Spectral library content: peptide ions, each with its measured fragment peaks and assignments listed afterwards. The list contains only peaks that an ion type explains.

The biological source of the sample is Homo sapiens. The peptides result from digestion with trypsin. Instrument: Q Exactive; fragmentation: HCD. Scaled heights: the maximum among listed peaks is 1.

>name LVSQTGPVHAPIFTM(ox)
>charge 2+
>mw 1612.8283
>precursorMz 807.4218
idx	m/z	Abund	ion
1	101.07	0.131	Imm-Q
2	120.08	0.313	Imm-F
3	166.05	1.000	y1
4	185.17	0.771	a2
5	213.16	0.419	b2
6	249.09	0.164	y2-H2O
7	267.10	0.909	y2
8	299.13	0.079	int. SQT-H2O
9	317.15	0.145	int. SQT
10	396.16	0.135	y3-H2O
11	414.17	0.297	y3
12	624.30	0.259	y5
13	832.40	0.091	y7
14	919.49	0.132	b9
15	962.54	0.078	a10
16	990.53	0.250	b10
17	1028.52	0.134	y9
18	1085.53	0.200	y10
19	1186.57	0.210	y11
20	1200.66	0.181	b12
21	1337.67	0.149	y13-CH4SO
22	1347.72	0.124	b13
23	1401.66	0.138	y13
$$$$
Certainty: very strong, 99%

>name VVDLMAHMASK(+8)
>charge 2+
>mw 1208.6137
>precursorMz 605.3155
idx	m/z	Abund	ion
1	104.05	0.028	Imm-M
2	110.07	0.105	Imm-H
3	137.12	0.054	y1-H2O
4	155.13	0.077	y1
5	171.15	1.000	a2
6	199.14	0.324	b2
7	201.12	0.107	int. DL-CO
8	209.10	0.030	int. AH
9	215.10	0.035	int. VD
10	224.15	0.018	y2-H2O
11	229.12	0.055	int. DL
12	242.16	0.091	y2
13	245.13	0.015	int. LM
14	269.11	0.055	int. HM
15	313.20	0.078	y3
16	314.17	0.411	b3
17	328.19	0.057	int. VDL
18	340.14	0.140	int. MAH
19	360.16	0.039	int. DLM
20	392.19	0.027	y7++
21	399.26	0.050	a4
22	411.18	0.045	int. AHMA
23	427.18	0.016	int. HMAS
24	427.26	0.036	b4
25	431.19	0.024	int. DLMA
26	444.24	0.124	y4
27	448.73	0.063	y8++
28	459.23	0.015	int. VDLM
29	471.19	0.035	int. MAHM
30	506.25	0.102	y9++
31	555.78	0.074	y10++
32	563.28	0.027	y5-H2O
33	581.30	0.213	y5
34	634.32	0.014	y6-H2O
35	652.33	0.272	y6
36	766.39	0.033	b7
37	783.37	0.301	y7
38	896.46	0.148	y8
39	993.47	0.047	y9-H2O
40	1011.49	0.606	y9
41	1110.56	0.074	y10
$$$$
Certainty: very strong, 99%

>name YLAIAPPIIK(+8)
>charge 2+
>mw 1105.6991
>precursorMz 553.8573
idx	m/z	Abund	ion
1	136.08	1.000	Imm-Y
2	137.12	0.058	y1-H2O
3	141.10	0.024	int. AP-CO
4	155.13	0.102	y1
5	157.13	0.138	int. LA-CO
6	169.10	0.033	int. AP
7	185.13	0.110	int. LA
8	211.14	0.040	int. PI
9	249.16	0.969	a2
10	256.17	0.034	int. AIA
11	266.15	0.033	int. APP
12	268.21	0.053	y2
13	277.15	0.552	b2
14	308.20	0.132	int. PPI
15	348.19	0.242	b3
16	379.23	0.072	int. IAPP
17	421.28	0.111	int. PPII
18	478.35	0.115	y4
19	575.40	0.852	y5
20	646.44	0.417	y6
21	759.52	0.133	y7
22	830.56	0.465	y8
23	943.64	0.031	y9
$$$$
Certainty: very strong, 99%

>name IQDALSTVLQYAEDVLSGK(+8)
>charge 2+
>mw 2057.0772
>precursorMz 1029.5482
idx	m/z	Abund	ion
1	101.07	0.114	Imm-Q
2	187.07	0.109	int. DA
3	201.12	0.121	int. LS
4	212.15	0.292	y2
5	225.12	0.226	b2-NH3
6	242.15	0.755	b2
7	244.09	0.478	int. QD
8	299.18	0.812	y3
9	300.16	0.414	int. DAL
10	315.13	0.561	int. QDA
11	340.15	0.097	b3-NH3
12	357.18	0.895	b3
13	387.19	0.089	int. DALS
14	400.22	0.196	a4
15	401.24	0.106	int. LSTV
16	411.19	0.281	b4-NH3
17	412.27	0.554	y4
18	428.21	1.000	b4
19	511.33	0.381	y5
20	513.30	0.166	a5
21	541.30	0.261	b5
22	610.32	0.090	b6-H2O
23	626.36	0.419	y6
24	755.41	0.269	y7
25	810.43	0.239	b8-H2O
26	826.44	0.528	y8
27	989.50	0.716	y9
28	1117.56	0.467	y10
29	1230.65	0.908	y11
30	1329.70	0.327	y12
31	1330.72	0.350	y12 M+1
32	1430.76	0.418	y13
33	1432.73	0.157	b13
34	1517.80	0.676	y14
35	1518.79	0.780	y14 M+1
36	1816.93	0.105	y17
$$$$
Certainty: very strong, 99%

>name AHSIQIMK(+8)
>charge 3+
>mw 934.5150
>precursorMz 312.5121
idx	m/z	Abund	ion
1	101.07	0.302	Imm-Q
2	104.05	0.403	Imm-M
3	110.07	0.135	Imm-H
4	137.12	0.432	y1-H2O
5	155.13	1.000	y1
6	181.11	0.070	a2
7	209.10	0.981	b2
8	217.14	0.204	int. IM-CO
9	225.10	0.075	int. HS
10	245.13	0.061	int. IM
11	268.16	0.058	y2-H2O
12	278.12	0.448	b3-H2O
13	286.17	0.569	y2
14	296.14	0.606	b3
15	381.23	0.074	a4
16	399.25	0.209	y3
17	409.22	0.167	b4
18	510.28	0.455	y4-NH3
19	537.28	0.061	b5
$$$$
Certainty: very strong, 99%